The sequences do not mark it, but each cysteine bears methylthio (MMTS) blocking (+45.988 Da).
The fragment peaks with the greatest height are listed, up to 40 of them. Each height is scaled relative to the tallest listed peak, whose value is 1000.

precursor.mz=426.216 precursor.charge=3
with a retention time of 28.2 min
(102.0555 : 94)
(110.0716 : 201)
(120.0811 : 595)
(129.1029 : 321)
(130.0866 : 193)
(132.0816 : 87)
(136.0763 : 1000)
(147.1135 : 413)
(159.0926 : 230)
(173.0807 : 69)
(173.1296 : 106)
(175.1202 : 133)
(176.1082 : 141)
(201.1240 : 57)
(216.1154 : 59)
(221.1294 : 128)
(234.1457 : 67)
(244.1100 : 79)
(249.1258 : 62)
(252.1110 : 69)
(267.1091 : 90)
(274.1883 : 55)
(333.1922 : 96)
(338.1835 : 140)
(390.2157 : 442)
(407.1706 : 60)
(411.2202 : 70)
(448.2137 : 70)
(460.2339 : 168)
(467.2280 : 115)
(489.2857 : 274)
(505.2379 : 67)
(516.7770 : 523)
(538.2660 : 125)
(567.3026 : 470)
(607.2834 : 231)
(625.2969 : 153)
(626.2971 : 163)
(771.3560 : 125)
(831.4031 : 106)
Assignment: SIHEASYVGWK - confident, 99%
Molecular formula: C59H85N15O17
Theoretical neutral mass: 1275.6248 Da
Bond coverage: 9 of 10
Measured neutral mass: 1275.626 Da
Order not shown by the fragments: S1-I2
Assigned peaks:
136.08 immonium Y
390.22 y3
147.11 y1
129.10 y1-H2O
489.29 y4
607.28 b6-H2O
159.09 immonium W
110.07 immonium H
130.09 y1-NH3
625.30 b6
338.18 b3
538.27 b5
467.23 b4
173.13 a2
333.19 y2
102.06 immonium E
267.11 int. HE
244.11 int. GW
216.12 int. GW-CO
201.12 b2

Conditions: This one is from Saccharomyces cerevisiae. Sample conditions: material: mitochondria; method: Orbitrap Exploris 480, DDA positive mode. Peptides were produced with trypsin as the protease.